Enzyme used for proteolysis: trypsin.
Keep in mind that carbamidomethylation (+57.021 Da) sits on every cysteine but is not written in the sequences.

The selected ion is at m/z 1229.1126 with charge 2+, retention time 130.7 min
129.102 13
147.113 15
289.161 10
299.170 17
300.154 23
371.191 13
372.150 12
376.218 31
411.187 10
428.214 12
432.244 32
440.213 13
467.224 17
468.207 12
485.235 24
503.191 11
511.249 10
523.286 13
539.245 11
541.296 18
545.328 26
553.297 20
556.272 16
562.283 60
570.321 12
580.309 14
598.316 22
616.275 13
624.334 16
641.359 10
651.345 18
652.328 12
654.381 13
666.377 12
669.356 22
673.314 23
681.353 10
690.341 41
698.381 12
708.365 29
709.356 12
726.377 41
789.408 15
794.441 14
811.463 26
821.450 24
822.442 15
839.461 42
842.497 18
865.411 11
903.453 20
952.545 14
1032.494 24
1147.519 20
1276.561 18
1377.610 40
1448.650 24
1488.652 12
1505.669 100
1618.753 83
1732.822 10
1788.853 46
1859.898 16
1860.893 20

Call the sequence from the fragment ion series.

For the precursor at m/z 1229.1126 in charge state 2+, the neutral mass is 2456.211 Da.

Starting from water plus a proton (19.018), the y series reads from the C-terminus:
y1 147.113: +128.095 = K
y3 376.218: +229.105 = maybe Q + T; order not shown
y? 562.283: +186.065 = maybe W, or A + D, or E + G; order not shown
y? 690.341: +128.058 = Q
y? 789.408: +99.067 = V
y? 903.453: +114.045 = N
y? 1032.494: +129.041 = E
y? 1147.519: +115.025 = D
y? 1276.561: +129.042 = E
y? 1377.610: +101.049 = T
y? 1448.650: +71.040 = A
y? 1505.669: +57.019 = G
y? 1618.753: +113.084 = L/I
y? 1788.853: +170.100 = maybe A + V, or G + L/I; order not shown
y? 1859.898: +71.045 = A
Intact peptide (MH+) less the final y ion: 597.32 = residues not identified by this step

b series, reading in from the N-terminus, initial value a proton (1.007):
b? 299.170: +298.163 = residues not identified by this step
b? 485.235: +186.065 = maybe W, or A + D, or E + G; order not shown
b? 598.316: +113.081 = L/I
b? 669.356: +71.040 = A
b? 726.377: +57.021 = G
b? 839.461: +113.084 = L/I
b? 952.545: +113.084 = L/I

Partial sequence: [gap 298.163][gap 186.065]LAGLLGATEDENVQ[gap 186.065][gap 229.105]K. Leu and Ile weigh the same, so both are written L.

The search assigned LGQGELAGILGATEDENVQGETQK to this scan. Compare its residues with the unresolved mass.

The gap of 298.163 is LGQ, calculated 298.164.
The gap of 186.065 is GE, calculated 186.064.
The gap of 186.065 is GE, calculated 186.064.
The gap of 229.105 is TQ, calculated 229.106.
Peptide mass: 2456.203 Da (calculated).

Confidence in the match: firm, 98%
Fragment annotation: 129.10 is y1-H2O | 147.11 is y1 | 299.17 is b3 | 300.15 is int. GEL | 371.19 is int. GELA | 372.15 is int. GQGE | 376.22 is y3 | 428.21 is int. QGEL | 467.22 is b5-H2O | 468.21 is b5-NH3 | 485.24 is b5 | 562.28 is y5 | 570.32 is a6 | 580.31 is b6-H2O | 598.32 is b6 | 641.36 is a7 | 651.35 is b7-H2O | 652.33 is b7-NH3 | 669.36 is b7 | 673.31 is y6-NH3 | 690.34 is y6 | 698.38 is a8 | 708.37 is b8-H2O | 709.36 is b8-NH3 | 726.38 is b8 | 789.41 is y7 | 811.46 is a9 | 821.45 is b9-H2O | 822.44 is b9-NH3 | 839.46 is b9 | 903.45 is y8 | 952.55 is b10 | 1032.49 is y9 | 1147.52 is y10 | 1276.56 is y11 | 1377.61 is y12 | 1448.65 is y13 | 1488.65 is y14-NH3 | 1505.67 is y14 | 1618.75 is y15 | 1788.85 is y17 | 1859.90 is y18 | 1860.89 is y18 M+1